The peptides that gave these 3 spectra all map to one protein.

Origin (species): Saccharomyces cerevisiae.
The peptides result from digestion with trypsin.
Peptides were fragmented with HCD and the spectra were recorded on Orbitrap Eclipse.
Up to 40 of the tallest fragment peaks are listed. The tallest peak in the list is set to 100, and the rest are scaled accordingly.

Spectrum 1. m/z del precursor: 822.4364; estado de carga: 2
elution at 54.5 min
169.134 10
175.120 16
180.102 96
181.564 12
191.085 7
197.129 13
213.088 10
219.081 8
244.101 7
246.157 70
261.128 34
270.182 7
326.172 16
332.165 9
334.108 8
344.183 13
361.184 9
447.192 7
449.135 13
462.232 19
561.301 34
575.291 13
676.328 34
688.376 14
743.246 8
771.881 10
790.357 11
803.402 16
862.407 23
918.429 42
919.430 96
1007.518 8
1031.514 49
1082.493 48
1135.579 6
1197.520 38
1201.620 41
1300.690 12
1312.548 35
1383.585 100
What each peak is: 1031.514 = y9; 918.429 = y8; 1201.620 = y10; 803.402 = y7; 175.120 = y1; 326.172 = b3-H2O; 688.376 = y6; 575.291 = y5; 344.183 = b3; 1300.690 = y11; 213.088 = b2-H2O
Suggested sequence: ETLVK[Acetyl]IDDLSANQR (confident, 99%)

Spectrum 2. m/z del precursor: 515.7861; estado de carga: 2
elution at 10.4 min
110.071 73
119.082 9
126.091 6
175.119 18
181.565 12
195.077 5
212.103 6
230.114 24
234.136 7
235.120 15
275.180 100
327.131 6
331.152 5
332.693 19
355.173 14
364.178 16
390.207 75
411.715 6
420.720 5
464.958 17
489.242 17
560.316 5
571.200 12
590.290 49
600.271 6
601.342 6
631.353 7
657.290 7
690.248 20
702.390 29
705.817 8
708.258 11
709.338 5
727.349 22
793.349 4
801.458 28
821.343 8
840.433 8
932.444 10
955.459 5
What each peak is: 702.390 = y5; 801.458 = y6; 230.114 = b2; 175.119 = y1; 212.103 = b2-H2O; 601.342 = y4; 126.091 = imm K(ac)-NH3
Suggested sequence: TQVTQQK[Acetyl]R (confident, 99%)
Probable co-eluting peptide: HPNDEDIHTANER [z=3] - 235.120 = b2; 489.242 = y4; 590.290 = y5; 708.258 = b6; 727.349 = y6; 821.343 = b7; 840.433 = y7; 955.459 = y8

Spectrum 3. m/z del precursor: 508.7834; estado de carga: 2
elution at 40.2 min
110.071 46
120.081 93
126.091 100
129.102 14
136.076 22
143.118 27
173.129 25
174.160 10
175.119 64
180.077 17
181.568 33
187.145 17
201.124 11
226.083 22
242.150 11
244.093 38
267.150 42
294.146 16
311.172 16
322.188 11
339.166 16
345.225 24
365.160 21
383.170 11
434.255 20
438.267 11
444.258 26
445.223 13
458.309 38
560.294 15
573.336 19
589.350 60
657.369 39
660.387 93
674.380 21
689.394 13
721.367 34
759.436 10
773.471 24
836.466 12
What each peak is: 126.091 = imm K(ac)-NH3; 660.387 = y5; 175.119 = y1; 589.350 = y4; 244.093 = b2; 458.309 = y3; 143.118 = imm K(ac); 444.258 = y7++; 345.225 = y2; 773.471 = y6; 226.083 = b2-H2O; 339.166 = b3-H2O; 322.188 = y5-NH3++
Suggested sequence: ENIAMLK[Acetyl]R (confident, 99%)

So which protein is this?
Structural maintenance of chromosomes protein 1 (SMC1, P32908).

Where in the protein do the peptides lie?
ETLVKIDDLSANQR (494-507), ENIAMLKR (517-524), TQVTQQKR (729-736).

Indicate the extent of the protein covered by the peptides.
That is 30 of 1225 residues, so 2%.